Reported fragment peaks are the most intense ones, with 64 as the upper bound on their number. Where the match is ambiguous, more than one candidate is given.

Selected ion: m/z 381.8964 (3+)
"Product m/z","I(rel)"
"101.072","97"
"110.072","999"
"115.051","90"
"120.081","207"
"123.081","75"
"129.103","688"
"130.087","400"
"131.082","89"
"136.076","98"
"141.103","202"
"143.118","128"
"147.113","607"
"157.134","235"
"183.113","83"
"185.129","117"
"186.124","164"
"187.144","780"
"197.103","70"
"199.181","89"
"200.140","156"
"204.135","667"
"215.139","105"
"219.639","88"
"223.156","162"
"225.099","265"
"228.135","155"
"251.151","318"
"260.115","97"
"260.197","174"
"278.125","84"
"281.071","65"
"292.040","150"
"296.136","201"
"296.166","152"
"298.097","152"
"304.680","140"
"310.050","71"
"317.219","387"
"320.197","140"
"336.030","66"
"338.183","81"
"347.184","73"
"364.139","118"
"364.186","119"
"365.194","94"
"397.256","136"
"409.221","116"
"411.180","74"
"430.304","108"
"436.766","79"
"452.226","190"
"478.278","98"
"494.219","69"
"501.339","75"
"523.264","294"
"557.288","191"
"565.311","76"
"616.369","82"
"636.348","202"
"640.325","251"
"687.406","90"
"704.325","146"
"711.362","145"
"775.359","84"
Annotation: y1-H2O at 129.103, y1-NH3 at 130.087, y1 at 147.113, y2-H2O at 186.124, a2 at 187.144, y2 at 204.135, b2 at 215.139, y3 at 317.219, y4 at 430.304, y5 at 501.339, y6 at 616.369, y7 at 687.406
Best hit: TLK(gg)ADALLGK
Estimated confidence: confident
Competing matches: nothing close
Modified residues: a diglycine remnant of ubiquitin on K3
Monoisotopic mass: 1142.6659 Da
Precursor error: +1.3 ppm
Matched intensity: 35%
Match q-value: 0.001
Protein: NEDD4-like E3 ubiquitin-protein ligase WWP1 (WWP1, Q9H0M0)
Observed mass: 1142.667 Da
Likely interfering peptide: LASHLNLAM(ox)C(cam)HLK (4+), giving b2 at 185.129, y2 at 260.197, y3 at 397.256, b4 at 409.221, y4 at 557.288, b6 at 636.348, y5 at 704.325, y6 at 775.359

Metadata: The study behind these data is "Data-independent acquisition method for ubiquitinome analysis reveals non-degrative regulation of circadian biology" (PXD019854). The biological source of the sample is Homo sapiens. The sample: strain: U2OS; material: cells; treatment: MG132 (proteasome inhibitor); dose: 10 µM; time: 4 h; medium: DMEM with 10% fetal bovine serum; extract: diGly (K-ε-GG) antibody enrichment; fraction: pool P1. Digestion enzyme: trypsin. Instrument = Q Exactive; fragmentation = HCD.